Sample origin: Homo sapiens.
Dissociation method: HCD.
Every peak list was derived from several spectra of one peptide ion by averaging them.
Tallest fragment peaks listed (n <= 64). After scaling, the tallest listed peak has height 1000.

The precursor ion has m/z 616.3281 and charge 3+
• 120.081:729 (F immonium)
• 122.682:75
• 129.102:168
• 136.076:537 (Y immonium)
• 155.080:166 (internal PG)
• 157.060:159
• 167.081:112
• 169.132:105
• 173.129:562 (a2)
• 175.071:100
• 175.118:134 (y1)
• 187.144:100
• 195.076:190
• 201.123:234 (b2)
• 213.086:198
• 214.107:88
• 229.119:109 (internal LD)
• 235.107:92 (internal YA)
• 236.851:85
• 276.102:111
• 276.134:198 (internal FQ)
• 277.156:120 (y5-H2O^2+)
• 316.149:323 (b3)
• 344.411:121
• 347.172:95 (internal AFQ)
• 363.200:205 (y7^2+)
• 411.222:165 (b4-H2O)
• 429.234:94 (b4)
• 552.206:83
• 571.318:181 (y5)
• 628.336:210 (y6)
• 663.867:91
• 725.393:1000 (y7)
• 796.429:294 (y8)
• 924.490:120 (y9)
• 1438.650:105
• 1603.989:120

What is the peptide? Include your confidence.
1. SLDLLYAFQAPGPLGER [99%]

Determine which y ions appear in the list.
y1, y5, y6, y7, y8 and y9.